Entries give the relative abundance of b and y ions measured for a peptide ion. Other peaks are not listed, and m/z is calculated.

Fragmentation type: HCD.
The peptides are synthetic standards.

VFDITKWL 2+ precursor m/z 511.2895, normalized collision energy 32
132.102	23	y1
247.144	62	b2
318.181	55	y2
362.171	67	b3
446.276	64	y3
475.255	6	b4
547.324	60	y4
576.303	9	b5
660.408	33	y5
775.435	100	y6
890.477	7	b7
922.503	36	y7

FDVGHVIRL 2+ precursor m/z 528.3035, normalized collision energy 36
263.103	66	b2
288.203	19	y2
319.211	52	y5^2
347.722	41	y6^2
397.256	29	y7^2
401.287	31	y3
454.769	19	y8^2
500.355	61	y4
637.414	30	y5
694.436	100	y6
793.504	35	y7
908.531	26	y8

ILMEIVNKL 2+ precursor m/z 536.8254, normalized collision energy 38
132.102	34	y1
227.175	100	b2
260.197	57	y2
358.216	12	b3
374.240	74	y3
473.308	38	y4
480.283	7	y8^2
487.258	21	b4
586.392	26	y5
715.435	28	y6
846.475	44	y7
959.559	15	y8